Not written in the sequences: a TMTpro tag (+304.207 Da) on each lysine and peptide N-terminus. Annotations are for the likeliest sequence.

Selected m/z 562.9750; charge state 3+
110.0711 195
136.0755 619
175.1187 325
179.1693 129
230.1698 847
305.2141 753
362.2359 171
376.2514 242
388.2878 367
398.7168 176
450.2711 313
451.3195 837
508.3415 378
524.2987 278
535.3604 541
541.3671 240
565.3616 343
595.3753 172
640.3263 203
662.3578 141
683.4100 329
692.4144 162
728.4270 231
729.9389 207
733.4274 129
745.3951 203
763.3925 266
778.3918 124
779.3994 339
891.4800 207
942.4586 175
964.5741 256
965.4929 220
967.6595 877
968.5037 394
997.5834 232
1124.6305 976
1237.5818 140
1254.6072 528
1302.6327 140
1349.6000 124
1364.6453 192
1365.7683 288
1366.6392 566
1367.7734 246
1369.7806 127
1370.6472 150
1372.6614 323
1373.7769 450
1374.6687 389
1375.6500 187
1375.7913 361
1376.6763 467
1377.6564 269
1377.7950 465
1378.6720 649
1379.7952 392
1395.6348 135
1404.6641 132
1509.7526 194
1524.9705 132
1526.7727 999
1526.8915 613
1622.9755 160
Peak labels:
y1 +K 451.3195
y2 +N 565.3616
y3 +Y 728.4270
y5^2+ +RY 524.2987
b1 +G 362.2359
b3 +YD 640.3263
b4^2+ +R 398.7168
b4-NH3 779.3994
b5-NH3 942.4586
imm(Y) 136.0755
whole tag 305.2141
Proposed peptide: GYDRYYNK (prob. 99%)
Modified residues: only the fixed ones; Elemental formula: C65[13C]14H117N15[15N]4O21; Calculated mass: 1685.9023 Da; Mass error: +0.5 ppm; Matched intensity: 19%; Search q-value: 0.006; Residues whose order the peaks leave open: Y2-D3

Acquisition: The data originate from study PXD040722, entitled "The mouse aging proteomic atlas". Source species: Mus musculus. Digestion: trypsin. Spectra from Orbitrap Fusion Lumos.